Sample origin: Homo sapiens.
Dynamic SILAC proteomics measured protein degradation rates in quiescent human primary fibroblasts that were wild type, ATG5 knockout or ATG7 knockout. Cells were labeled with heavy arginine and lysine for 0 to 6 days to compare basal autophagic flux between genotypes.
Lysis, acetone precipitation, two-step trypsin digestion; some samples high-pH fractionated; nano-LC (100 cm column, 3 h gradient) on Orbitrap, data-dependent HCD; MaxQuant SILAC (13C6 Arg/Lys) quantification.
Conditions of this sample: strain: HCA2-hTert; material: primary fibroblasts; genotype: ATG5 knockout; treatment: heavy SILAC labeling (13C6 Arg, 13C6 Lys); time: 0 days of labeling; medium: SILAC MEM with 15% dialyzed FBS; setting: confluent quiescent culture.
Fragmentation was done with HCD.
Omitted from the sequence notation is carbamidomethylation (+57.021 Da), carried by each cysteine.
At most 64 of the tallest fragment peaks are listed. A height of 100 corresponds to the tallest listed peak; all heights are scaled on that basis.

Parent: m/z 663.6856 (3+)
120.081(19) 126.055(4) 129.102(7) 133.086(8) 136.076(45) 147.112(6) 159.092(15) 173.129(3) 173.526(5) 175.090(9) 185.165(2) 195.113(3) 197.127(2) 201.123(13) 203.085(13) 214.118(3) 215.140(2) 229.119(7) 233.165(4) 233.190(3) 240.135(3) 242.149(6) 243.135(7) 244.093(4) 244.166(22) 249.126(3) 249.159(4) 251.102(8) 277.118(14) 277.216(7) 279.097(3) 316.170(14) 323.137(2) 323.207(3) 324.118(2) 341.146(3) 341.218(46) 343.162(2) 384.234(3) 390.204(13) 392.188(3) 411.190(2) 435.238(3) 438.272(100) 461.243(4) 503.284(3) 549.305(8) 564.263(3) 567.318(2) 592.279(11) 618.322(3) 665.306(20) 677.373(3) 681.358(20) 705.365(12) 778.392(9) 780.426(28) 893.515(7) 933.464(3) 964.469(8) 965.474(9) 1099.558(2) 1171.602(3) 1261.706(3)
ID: MAIFELLDYIVNEPPPK
Match probability: 99%
Mods: none; Molecular formula: C94H145N19O26S; Error: +1.0 ppm; Explained intensity: 78%; Order taken from the database: M1-A2, F4-E5
Peak labels: immonium F at 120.081, y1-H2O at 129.102, immonium Y at 136.076, y1 at 147.112, a2 at 175.090, internal PP at 195.113, internal LD-CO at 201.123, b2 at 203.085, internal VN at 214.118, internal EL-CO at 215.140, internal LD at 229.119, internal EL at 243.135, internal NE at 244.093, y2 at 244.166, internal FE-CO at 249.126, internal DY-CO at 251.102, internal FE at 277.118, internal DY at 279.097, b3 at 316.170, internal NEP-H2O at 323.137, y3-H2O at 323.207, internal NEP at 341.146, y3 at 341.218, internal VNE at 343.162, internal IFE at 390.204, y4 at 438.272, internal AIFE at 461.243, internal IFEL at 503.284, y5-H2O at 549.305, y5 at 567.318, b5 at 592.279, a6 at 677.373, y6 at 681.358, b6 at 705.365, y7 at 780.426, y8 at 893.515, b8 at 933.464, y10 at 1171.602